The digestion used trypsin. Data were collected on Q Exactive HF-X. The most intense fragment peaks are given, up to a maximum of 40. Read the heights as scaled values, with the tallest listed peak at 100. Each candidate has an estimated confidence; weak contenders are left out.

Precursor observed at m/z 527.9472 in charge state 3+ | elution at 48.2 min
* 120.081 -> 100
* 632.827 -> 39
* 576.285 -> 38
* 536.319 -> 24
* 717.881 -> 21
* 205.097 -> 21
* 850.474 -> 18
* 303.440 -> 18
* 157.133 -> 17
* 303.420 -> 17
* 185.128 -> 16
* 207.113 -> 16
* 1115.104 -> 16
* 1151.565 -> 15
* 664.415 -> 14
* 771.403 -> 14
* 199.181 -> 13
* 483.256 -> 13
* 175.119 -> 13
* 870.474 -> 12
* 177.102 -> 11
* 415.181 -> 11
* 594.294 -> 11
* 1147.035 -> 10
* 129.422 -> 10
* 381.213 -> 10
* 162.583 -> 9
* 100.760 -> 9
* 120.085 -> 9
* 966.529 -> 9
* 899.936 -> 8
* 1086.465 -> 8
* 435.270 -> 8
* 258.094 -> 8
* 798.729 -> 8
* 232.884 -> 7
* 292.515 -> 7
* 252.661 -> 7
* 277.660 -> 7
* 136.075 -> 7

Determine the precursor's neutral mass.
Result 1580.820 Da; calc: (m/z − 1.00728) × 3.

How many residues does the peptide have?
14 residues.

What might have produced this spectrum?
{"FGLLGEDGEKTFLR": "99%"}

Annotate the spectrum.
{"175.119": "y1+", "435.270": "y3+", "536.319": "y4+", "664.415": "y5+", "850.474": "y7+", "483.256": "y8++", "1151.565": "y10+", "576.285": "y10++", "632.827": "y11++", "717.881": "y13++", "205.097": "b2+", "177.102": "a2+", "415.181": "LGED internal", "120.081": "F immonium"}